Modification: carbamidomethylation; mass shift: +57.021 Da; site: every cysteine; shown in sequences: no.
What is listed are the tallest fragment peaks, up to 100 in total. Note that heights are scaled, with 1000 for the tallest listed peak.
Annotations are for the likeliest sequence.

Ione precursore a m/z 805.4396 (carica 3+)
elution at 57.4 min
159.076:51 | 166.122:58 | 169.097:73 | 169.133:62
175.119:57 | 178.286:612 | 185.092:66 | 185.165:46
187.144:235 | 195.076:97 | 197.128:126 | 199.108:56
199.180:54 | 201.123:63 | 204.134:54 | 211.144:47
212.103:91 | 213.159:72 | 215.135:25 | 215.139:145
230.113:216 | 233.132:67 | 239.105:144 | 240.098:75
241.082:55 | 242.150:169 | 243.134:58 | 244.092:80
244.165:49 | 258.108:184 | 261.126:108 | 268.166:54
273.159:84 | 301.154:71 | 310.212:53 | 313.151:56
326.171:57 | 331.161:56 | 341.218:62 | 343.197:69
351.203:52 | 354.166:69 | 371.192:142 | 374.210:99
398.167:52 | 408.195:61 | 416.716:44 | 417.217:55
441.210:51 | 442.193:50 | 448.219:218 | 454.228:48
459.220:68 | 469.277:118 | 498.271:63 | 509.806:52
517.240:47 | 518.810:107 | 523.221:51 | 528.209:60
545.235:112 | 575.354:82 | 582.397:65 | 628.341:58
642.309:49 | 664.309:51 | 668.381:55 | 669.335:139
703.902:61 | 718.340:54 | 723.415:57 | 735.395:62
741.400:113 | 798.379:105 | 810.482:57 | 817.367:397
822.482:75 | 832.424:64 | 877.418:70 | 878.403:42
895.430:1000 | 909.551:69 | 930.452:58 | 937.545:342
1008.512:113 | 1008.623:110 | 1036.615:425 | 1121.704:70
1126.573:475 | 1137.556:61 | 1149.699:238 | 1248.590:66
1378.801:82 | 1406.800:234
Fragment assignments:
185.165 internal LV-CO
187.144 a2+
197.128 b2-H2O+
204.134 y2+
211.144 internal PL
213.159 internal LV
215.139 b2+
230.113 internal EQ-CO
240.098 internal EQ-H2O
242.150 internal LQ
243.134 internal IE
258.108 internal EQ
310.212 internal PLV
326.171 b3-H2O+
341.218 internal VLQ
351.203 y3+
371.192 internal IEQ
398.167 internal PEGN
448.219 y8++
454.228 b4-H2O+
469.277 b8++
498.271 y4+
509.806 b9-H2O++
518.810 b9++
545.235 internal PEGNF
575.354 b10++
628.341 b5+
669.335 y6+
703.902 b12++
798.379 y7+
877.418 y8-H2O+
878.403 y8-NH3+
895.430 y8+
909.551 a8+
937.545 b8+
1008.512 y9+
1008.623 a9+
1036.615 b9+
1121.704 a10+
1137.556 y10+
1149.699 b10+
1248.590 y11-NH3+
1378.801 a12+
1406.800 b12+
Top candidate: TIEQRPLVVLQEIPEGNFFGK
ID confidence: very high
Theoretical neutral mass: 2413.3005 Da
Mass error: -1.5 ppm
Intensity explained: 57%
Bond coverage: 13 of 20
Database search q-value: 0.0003
Protein: D-alanyl-D-alanine carboxypeptidase DacA (dacA, P0AEB4)
Organism: Escherichia coli
Neutral mass: 2413.297 Da

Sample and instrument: Organism of origin: Escherichia coli. Anti-FLAG pulldown with TEV elution; sulfo-SDA crosslinking (50-1000 µM) with UV stimulation at 365 nm; LysC/trypsin digestion; Superdex peptide SEC fractionation; nanoLC on 50 cm EASY-Spray C18; Orbitrap Fusion Lumos DDA with HCD; xiSEARCH. Conditions of this sample: run type: fraction series; strain: K12; material: affinity pull-down eluate from cell lysate; genotype: SPA-tagged nusG; treatment: anti-FLAG pull-down, bait NusG; extract: sulfo-SDA crosslinked tryptic peptides, peptide size exclusion fraction; fraction: SEC fraction 07. Digested with trypsin. Mass spectrometer used: Orbitrap Fusion Lumos.